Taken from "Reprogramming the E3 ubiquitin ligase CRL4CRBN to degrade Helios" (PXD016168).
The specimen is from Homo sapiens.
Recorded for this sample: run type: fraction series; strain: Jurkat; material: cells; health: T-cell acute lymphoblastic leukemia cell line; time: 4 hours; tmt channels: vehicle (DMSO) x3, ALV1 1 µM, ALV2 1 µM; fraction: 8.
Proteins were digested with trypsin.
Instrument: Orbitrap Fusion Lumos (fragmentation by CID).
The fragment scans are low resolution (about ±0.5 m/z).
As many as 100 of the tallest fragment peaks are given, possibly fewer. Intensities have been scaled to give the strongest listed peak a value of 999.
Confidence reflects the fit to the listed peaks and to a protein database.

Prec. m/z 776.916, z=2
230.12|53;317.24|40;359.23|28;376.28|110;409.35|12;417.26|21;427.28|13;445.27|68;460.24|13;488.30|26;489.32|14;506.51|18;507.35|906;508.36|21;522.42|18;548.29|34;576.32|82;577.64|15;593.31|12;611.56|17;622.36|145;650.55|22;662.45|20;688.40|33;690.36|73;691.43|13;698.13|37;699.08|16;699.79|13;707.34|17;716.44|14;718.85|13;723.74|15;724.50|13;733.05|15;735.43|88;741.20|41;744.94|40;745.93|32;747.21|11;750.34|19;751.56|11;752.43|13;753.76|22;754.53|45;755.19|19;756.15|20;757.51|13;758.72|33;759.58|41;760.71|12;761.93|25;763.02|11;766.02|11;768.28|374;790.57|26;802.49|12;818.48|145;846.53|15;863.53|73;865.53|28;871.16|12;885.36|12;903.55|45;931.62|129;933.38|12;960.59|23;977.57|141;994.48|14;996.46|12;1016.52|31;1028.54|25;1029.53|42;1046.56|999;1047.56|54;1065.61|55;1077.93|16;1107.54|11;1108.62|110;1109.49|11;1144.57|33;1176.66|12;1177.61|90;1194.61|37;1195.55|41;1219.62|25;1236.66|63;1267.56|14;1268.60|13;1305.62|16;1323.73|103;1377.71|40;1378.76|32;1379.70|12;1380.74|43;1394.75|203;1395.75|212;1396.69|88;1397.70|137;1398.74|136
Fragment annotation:
mz,ion
376.28,y_1
507.35,y_2
622.36,y_3
735.43,y_4
863.53,y_5
977.57,y_6
1108.62,y_7
1236.66,y_8
317.24,b_1
445.27,b_2
576.32,b_3
690.36,b_4
818.48,b_5
931.62,b_6
1046.56,b_7
1177.61,b_8
960.59,y_6-17
1219.62,y_8-17
1028.54,b_7-18
1029.53,b_7-17
417.26,a_2
548.29,a_3
662.45,a_4
903.55,a_6
768.28,p-18(2+)
508.36,y_2 isotope
691.43,b_4 isotope
1047.56,b_7 isotope
1109.49,y_7 isotope
Ranking:
  [TMT6plex]-SQMNQIDMK[TMT6plex] (99%)
PTMs: a TMT 6/10/11-plex tag on the N-terminus and a TMT 6/10/11-plex tag on K9; Calculated monoisotopic mass: 1551.8155 Da; Source protein: Zinc finger FYVE domain-containing protein 16 (ZFYVE16, Q7Z3T8); Organism: Homo sapiens; Measured neutral mass: 1551.817 Da; Residues whose order the peaks leave open: none